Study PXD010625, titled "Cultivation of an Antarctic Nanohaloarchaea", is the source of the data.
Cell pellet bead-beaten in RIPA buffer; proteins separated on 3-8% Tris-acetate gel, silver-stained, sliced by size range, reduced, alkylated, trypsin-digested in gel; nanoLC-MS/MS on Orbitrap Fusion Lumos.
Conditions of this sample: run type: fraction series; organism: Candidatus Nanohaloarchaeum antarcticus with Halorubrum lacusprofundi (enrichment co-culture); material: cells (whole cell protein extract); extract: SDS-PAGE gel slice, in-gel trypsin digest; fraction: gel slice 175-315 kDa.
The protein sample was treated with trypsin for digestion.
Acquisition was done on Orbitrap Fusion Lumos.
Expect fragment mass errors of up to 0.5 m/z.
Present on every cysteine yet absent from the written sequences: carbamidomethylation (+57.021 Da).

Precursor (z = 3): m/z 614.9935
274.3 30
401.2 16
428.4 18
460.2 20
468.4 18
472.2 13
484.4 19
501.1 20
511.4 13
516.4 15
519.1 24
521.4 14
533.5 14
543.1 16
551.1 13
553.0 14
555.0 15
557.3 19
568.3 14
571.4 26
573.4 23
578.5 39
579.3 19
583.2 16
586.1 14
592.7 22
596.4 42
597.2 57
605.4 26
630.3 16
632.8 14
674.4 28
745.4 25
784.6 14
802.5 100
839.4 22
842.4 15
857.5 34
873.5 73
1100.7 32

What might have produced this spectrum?
- NAASTGGALGGLAGATLADVR, 0.99

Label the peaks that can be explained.
274.3 [y2], 460.2 [y4], 573.4 [y5], 674.4 [y6], 745.4 [y7], 802.5 [y8], 873.5 [y9], 1100.7 [y12], 551.1 [y12^2], 630.3 [b8], 857.5 [b11], 521.4 [b13^2], 839.4 [b11-H2O]